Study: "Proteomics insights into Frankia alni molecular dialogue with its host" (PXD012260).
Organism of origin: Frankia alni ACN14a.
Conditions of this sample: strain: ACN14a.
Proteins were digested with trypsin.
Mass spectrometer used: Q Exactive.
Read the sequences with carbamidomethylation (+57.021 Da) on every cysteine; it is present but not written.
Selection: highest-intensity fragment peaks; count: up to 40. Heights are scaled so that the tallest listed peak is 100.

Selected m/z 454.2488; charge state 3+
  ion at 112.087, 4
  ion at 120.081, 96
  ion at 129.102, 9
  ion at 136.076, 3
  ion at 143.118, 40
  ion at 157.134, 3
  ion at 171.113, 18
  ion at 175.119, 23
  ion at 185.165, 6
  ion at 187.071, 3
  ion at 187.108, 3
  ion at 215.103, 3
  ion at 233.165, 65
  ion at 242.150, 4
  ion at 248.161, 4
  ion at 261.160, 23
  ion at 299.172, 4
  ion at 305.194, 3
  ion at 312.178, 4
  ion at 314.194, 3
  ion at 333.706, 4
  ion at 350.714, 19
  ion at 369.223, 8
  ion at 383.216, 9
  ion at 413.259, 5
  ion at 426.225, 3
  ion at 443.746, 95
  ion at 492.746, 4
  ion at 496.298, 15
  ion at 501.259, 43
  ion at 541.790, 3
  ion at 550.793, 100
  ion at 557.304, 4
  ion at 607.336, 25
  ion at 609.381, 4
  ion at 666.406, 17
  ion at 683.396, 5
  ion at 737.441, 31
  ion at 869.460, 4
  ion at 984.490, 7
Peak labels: 175.119: y1 +R | 350.714: y6++ | 443.746: y8++ +GE | 501.259: y9++ +D | 550.793: y10++ +V | 607.336: y11++ +L | 261.160: b2 +FL | 314.194: y2-NH3 | 413.259: y3-NH3 | 683.396: y6-NH3 | 869.460: y8-NH3 | 984.490: y9-NH3 | 492.746: y9-NH3++ | 541.790: y10-H2O++ | 233.165: a2 | 187.071: internal GE | 187.108: internal VD-CO | 215.103: internal VD | 112.087: immonium R-NH3 | 120.081: immonium F
Best hit: FLVDGEGNVVRR [0.99]
Mods: none; Molecular formula: C59H97N19O18; Theoretical neutral mass: 1359.7259 Da; Bonds covered: 6 of 11; Observed mass: 1359.725 Da; Order not shown by the fragments: G5-E6, G7-R11